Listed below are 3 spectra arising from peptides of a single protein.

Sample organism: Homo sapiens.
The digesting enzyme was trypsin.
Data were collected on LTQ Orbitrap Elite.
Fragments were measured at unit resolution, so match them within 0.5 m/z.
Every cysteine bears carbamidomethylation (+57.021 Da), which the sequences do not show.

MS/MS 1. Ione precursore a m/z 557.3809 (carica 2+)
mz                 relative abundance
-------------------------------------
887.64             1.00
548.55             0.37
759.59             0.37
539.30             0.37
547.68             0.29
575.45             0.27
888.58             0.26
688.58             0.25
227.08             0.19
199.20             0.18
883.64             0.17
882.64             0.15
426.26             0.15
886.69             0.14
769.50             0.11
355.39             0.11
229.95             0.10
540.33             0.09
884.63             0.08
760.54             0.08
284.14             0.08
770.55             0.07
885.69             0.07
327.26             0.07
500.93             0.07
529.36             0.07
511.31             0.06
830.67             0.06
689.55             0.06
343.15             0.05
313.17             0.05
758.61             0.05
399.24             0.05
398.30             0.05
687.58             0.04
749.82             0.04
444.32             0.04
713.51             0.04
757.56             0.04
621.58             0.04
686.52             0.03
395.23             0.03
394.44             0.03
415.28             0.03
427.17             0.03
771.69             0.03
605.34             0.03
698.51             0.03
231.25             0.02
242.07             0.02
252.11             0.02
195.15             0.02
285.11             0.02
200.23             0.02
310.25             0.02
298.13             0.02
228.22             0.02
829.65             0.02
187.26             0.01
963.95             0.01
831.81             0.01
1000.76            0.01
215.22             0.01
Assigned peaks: y2 +TK[Label:2H(4)] = 252.11 | y5 +PLL = 575.45 | y6 +L = 688.58 | y7 +A = 759.59 | y8 +A = 830.67 | y9 +G = 887.64 | y9++ = 444.32 | y10++ +L = 500.93 | b2 +LL = 227.08 | b3 +G = 284.14 | b4 +A = 355.39 | b5 +A = 426.26 | b6 +L = 539.30 | a2 = 199.20 | a4 = 327.26 | a5 = 398.30 | parent-H2O++ = 548.55 | b5 isotope = 427.17 | b6 isotope = 540.33 | y6 isotope = 689.55 | y7 isotope = 760.54 | y8 isotope = 831.81 | y9 isotope = 888.58
Sequence: LLGAALPLLTK[Label:2H(4)]
Chance of being right: 99%
Lower-ranked matches: none

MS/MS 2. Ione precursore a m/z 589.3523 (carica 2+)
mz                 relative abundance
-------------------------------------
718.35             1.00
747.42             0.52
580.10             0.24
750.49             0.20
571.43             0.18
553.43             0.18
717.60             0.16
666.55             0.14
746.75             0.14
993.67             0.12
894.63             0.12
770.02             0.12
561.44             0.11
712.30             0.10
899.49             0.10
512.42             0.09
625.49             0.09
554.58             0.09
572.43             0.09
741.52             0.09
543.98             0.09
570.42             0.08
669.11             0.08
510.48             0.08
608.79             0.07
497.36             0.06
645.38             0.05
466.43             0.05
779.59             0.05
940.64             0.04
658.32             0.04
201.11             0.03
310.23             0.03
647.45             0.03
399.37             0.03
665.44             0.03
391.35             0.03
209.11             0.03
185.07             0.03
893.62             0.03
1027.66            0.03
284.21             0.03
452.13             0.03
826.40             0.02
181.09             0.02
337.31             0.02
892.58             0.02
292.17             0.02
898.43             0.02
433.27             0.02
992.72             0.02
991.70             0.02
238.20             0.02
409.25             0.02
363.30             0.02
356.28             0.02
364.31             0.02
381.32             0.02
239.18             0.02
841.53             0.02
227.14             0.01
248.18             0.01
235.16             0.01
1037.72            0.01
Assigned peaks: y3 +VSK[Label:2H(4)] = 337.31 | y4 +E = 466.43 | y5 +S = 553.43 | y6 +L = 666.55 | y7 +I = 779.59 | y8 +D = 894.63 | y9 +V = 993.67 | y9++ = 497.36 | b2 +AL = 185.07 | b3 +V = 284.21 | b4 +D = 399.37 | b5 +I = 512.42 | b6 +L = 625.49 | b8 +SE = 841.53 | b9 +V = 940.64 | b10 +S = 1027.66 | b4-H2O = 381.32
Sequence: ALVDILSEVSK[Label:2H(4)]
Chance of being right: 99%
Lower-ranked matches: none

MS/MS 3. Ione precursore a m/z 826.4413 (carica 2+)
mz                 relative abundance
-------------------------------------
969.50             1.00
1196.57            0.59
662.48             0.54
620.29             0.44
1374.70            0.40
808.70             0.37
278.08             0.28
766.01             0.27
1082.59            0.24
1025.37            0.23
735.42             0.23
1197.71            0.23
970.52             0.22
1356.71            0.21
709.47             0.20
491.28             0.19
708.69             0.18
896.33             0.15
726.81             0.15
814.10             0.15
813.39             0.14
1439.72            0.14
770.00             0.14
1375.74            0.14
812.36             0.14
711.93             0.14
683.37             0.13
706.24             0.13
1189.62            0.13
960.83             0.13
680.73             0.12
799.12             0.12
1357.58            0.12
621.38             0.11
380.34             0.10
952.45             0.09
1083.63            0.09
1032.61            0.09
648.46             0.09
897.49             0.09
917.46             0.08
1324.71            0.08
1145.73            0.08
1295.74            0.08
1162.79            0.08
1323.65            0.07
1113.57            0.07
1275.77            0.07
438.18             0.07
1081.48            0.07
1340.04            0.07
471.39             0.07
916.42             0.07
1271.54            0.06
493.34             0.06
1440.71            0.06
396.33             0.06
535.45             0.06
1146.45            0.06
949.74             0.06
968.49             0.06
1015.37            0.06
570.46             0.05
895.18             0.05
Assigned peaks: y2 +PR[Label:13C(6)] = 278.08 | y4 +NV = 491.28 | y5 +E = 620.29 | y6 +D = 735.42 | y8 +FS = 969.50 | y9 +L = 1082.59 | y10 +N = 1196.57 | y11 +V = 1295.74 | y11++ = 648.46 | y13 +GS = 1439.72 | y14++ +V = 770.00 | b6 = 570.46 | b7 +L = 683.37 | b9 +FS = 917.46 | b10 +D = 1032.61 | b12 +EN = 1275.77 | b13 +V = 1374.70 | y8-NH3 = 952.45 | b5-H2O = 438.18 | b8-NH3 = 813.39 | b10-NH3 = 1015.37 | b13-H2O = 1356.71 | y5 isotope = 621.38 | y8 isotope = 970.52 | y9 isotope = 1083.63 | y10 isotope = 1197.71 | b13-H2O isotope = 1357.58 | b13 isotope = 1375.74 | y13 isotope = 1440.71
Sequence: LVGSVNLFSDENVPR[Label:13C(6)]
Chance of being right: 99%
Lower-ranked matches: none

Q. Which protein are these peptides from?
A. Myb-binding protein 1A (MYBBP1A, Q9BQG0).

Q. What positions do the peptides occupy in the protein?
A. ALVDILSEVSK (180-190), LVGSVNLFSDENVPR (232-246), LLGAALPLLTK (308-318).

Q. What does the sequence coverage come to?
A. They account for 37 of the protein's 1328 residues (3%).